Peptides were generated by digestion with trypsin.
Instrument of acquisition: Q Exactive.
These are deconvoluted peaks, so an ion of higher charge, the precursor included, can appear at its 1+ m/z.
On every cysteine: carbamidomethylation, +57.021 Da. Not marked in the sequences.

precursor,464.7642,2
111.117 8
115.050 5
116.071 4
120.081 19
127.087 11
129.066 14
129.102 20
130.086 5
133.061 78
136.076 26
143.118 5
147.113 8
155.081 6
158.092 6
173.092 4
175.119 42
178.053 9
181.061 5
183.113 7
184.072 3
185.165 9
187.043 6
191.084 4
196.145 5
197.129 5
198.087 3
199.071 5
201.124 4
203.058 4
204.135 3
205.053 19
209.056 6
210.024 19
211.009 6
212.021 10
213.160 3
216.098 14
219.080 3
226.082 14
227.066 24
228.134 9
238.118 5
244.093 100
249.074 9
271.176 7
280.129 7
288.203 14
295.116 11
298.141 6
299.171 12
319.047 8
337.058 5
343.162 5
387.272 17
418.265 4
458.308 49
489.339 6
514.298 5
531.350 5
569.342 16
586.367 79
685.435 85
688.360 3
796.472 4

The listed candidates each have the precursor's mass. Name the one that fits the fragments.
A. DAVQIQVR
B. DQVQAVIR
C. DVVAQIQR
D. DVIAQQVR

Which one? B, DQVQAVIR.

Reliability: 0.99
Matched peaks:
158.092	y1-NH3+
175.119	y1+
185.165	int. VI-CO
213.160	int. VI
216.098	a2+
226.082	b2-H2O+
227.066	b2-NH3+
228.134	int. QV
244.093	b2+
271.176	y2-NH3+
288.203	y2+
299.171	int. VQA
343.162	b3+
387.272	y3+
458.308	y4+
569.342	y5-NH3+
586.367	y5+
685.435	y6+
796.472	y7-NH3+